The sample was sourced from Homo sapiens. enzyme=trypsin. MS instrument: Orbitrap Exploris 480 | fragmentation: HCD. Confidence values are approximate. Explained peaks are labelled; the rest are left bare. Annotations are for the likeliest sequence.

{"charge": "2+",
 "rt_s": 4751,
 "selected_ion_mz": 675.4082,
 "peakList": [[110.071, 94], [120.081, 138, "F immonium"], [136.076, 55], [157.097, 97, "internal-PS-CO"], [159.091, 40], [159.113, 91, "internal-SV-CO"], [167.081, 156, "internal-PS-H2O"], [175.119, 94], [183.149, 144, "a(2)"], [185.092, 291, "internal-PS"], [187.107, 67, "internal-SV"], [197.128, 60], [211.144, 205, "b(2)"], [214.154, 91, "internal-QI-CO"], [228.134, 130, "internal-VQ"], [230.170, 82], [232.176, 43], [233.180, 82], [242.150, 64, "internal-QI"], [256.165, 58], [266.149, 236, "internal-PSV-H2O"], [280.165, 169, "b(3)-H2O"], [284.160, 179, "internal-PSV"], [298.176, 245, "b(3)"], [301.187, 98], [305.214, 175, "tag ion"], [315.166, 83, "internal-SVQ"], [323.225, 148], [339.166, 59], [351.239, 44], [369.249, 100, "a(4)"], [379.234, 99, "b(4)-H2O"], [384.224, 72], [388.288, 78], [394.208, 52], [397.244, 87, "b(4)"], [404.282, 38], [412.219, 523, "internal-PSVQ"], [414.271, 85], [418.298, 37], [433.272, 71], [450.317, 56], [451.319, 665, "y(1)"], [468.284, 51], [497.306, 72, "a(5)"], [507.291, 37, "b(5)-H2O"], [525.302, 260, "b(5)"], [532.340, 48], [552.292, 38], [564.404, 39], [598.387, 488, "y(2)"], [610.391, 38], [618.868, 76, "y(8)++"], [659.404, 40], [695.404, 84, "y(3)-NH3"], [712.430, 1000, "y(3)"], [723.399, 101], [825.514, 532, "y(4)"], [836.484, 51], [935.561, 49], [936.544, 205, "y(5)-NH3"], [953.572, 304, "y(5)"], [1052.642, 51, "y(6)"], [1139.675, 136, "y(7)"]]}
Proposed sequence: IPSVQINFK[TMTpro], probability 0.99
Mods: a TMTpro tag on K9
Formula: C57[13C]7H105N13[15N]2O16
Calculated mass: 1348.8039 Da
Bond coverage: 8 of 8
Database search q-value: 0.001
Protein match: Apolipoprotein B-100 (APOB, P04114)
Species: Homo sapiens
Stretches of unproven order: none